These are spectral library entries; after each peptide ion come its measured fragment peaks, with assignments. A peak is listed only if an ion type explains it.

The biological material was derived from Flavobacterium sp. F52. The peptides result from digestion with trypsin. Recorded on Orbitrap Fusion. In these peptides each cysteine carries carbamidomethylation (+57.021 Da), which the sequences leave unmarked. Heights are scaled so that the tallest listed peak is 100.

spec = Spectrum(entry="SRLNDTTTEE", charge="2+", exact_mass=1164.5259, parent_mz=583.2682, mass_to_charge=[259.093, 344.174, 378.151, 385.690, 394.698, 436.215, 471.262, 574.753, 586.293, 669.330, 687.340, 760.394, 770.380, 788.387, 861.440, 871.424, 889.435, 990.485, 1018.476], relInt=[35, 4, 13, 6, 7, 39, 7, 9, 64, 4, 49, 29, 40, 100, 24, 45, 92, 9, 43], assignment=["y2-H2O", "b6²⁺", "y3", "b7-H2O²⁺", "b7²⁺", "b8-H2O²⁺", "b4", "p-NH3²⁺", "b5", "b6-H2O", "b6", "a7", "b7-H2O", "b7", "a8", "b8-H2O", "b8", "a9", "b9"])
ID confidence: high